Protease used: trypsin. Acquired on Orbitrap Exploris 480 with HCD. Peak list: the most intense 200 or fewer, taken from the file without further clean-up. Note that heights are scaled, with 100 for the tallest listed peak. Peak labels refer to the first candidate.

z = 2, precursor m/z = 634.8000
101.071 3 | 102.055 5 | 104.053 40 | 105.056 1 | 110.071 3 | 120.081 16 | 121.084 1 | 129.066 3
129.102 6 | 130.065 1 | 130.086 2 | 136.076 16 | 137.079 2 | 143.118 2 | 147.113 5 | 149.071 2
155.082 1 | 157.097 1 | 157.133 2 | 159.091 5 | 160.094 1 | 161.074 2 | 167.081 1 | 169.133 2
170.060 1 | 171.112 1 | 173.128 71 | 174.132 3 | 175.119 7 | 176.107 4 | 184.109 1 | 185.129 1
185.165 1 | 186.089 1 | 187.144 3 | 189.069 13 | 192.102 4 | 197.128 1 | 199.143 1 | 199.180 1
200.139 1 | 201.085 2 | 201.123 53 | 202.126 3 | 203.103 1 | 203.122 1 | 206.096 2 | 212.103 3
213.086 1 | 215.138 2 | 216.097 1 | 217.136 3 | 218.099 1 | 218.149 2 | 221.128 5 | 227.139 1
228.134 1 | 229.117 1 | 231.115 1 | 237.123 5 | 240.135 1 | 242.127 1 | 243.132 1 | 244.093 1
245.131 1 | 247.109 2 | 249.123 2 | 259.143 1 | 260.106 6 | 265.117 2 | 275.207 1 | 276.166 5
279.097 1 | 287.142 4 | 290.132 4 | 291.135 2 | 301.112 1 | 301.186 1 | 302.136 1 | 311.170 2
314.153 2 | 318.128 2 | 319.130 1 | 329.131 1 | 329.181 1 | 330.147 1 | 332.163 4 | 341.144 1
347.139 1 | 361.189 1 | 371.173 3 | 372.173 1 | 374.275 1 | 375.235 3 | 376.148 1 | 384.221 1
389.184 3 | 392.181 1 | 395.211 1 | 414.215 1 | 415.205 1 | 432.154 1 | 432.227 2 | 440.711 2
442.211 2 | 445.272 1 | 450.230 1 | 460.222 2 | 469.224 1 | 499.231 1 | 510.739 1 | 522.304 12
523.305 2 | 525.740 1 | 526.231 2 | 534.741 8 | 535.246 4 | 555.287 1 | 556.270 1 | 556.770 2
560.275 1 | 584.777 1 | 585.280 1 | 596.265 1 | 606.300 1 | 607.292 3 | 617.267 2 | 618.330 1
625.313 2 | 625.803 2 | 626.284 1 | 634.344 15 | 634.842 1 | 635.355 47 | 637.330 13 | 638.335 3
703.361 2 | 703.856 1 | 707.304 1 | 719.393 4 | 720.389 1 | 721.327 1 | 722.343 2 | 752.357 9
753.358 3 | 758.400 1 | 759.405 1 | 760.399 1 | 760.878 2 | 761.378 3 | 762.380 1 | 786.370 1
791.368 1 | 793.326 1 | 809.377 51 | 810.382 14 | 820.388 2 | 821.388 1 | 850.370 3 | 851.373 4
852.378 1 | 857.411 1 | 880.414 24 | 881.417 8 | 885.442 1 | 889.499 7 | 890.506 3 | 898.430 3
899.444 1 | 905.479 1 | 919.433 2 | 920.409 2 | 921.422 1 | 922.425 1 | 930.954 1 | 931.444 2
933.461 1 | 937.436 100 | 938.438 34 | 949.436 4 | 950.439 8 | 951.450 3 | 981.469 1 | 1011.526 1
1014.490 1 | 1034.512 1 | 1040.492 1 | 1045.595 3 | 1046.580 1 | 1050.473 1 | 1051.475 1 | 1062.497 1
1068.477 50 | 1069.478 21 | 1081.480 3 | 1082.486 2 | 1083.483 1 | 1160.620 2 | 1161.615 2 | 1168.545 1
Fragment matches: {"175.119": "y1 +R", "276.166": "y2 +T", "375.235": "y3 +V", "522.304": "y4 +F", "637.330": "y5 +D", "752.357": "y6 +D", "809.377": "y7 +G", "880.414": "y8 +A", "440.711": "y8(2+)", "937.436": "y9 +G", "469.224": "y9(2+)", "1068.477": "y10 +M", "534.741": "y10(2+)", "201.123": "b2 +SL", "332.163": "b3 +M", "389.184": "b4 +G", "460.222": "b5 +A", "259.143": "y2-17", "791.368": "y7-18", "919.433": "y9-18", "920.409": "y9-17", "1050.473": "y10-18", "525.740": "y10-18(2+)", "526.231": "y10-17(2+)", "314.153": "b3-18", "371.173": "b4-18", "442.211": "b5-18", "499.231": "b6-18", "173.128": "a2", "361.189": "a4", "432.227": "a5", "626.284": "p-17(2+)", "101.071": "int(GA-28)", "129.066": "int(GA)", "161.074": "int(MG-28)", "186.089": "int(GAG)", "189.069": "int(MG)", "217.136": "int(LM-28)", "244.093": "int(AGD)", "245.131": "int(LM)", "260.106": "int(MGA)", "301.112": "int(GAGD)", "104.053": "imm(M)", "120.081": "imm(F)", "105.056": "imm(M)+i", "121.084": "imm(F)+i", "174.132": "a2+i", "202.126": "b2+i", "372.173": "b4-18+i", "523.305": "y4+i", "535.246": "y10(2+)+i", "638.335": "y5+i", "753.358": "y6+i", "810.382": "y7+i", "881.417": "y8+i", "938.438": "y9+i", "1051.475": "y10-18+i"}
Suggested sequence: SLMGAGDDFVTR (0.99)
Mods: none; Molecular formula: C53H85N15O19S; Measured neutral mass: 1267.585 Da
Probable co-eluting peptide: YTEALYDGVGLTEDVKK (3+, m/z 634.32): y1 147.113, b2 265.117, y2 275.207, y3 374.275, y6 719.393, y8 889.499, b10 1069.478, y11 1160.620